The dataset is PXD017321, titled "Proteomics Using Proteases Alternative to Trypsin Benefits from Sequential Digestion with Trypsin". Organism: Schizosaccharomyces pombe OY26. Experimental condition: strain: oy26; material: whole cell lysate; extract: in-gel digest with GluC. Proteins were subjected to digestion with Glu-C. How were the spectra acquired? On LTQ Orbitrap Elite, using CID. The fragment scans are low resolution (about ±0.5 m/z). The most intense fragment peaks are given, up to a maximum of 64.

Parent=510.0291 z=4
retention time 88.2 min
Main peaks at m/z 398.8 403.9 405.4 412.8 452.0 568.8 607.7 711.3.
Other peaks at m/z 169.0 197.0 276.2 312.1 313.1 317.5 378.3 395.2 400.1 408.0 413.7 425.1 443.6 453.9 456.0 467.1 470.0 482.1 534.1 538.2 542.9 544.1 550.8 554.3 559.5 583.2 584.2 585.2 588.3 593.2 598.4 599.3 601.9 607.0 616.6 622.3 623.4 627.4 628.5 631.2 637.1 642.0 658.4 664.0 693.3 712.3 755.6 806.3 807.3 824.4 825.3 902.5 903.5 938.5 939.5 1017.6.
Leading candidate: (+42.01)-MNHGTKIPVDPFRIIKE
Match probability: 98%
Competing matches: none in contention
Precursor mass error: -0.2 ppm; Explained intensity: 56%; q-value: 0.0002; Species: Schizosaccharomyces pombe; Measured neutral mass: 2036.087 Da; Order not shown by the fragments: N2-H3, P8-V9, P11-F12, R13-I15, K16-E17
Marked peaks:
276.2  y2
405.4  y10(3+)
408.0  b3-17
412.8  b7(2+)
425.1  b3
452.0  y7(2+)
482.1  b4
583.2  b5
607.7  y10(2+)
622.3  y16(3+)
658.4  y5
664.0  y11(2+)
693.3  b6-18
711.3  b6
712.3  b6 13C
806.3  b7-18
824.4  b7
902.5  y7
903.5  y7 13C
1017.6  y8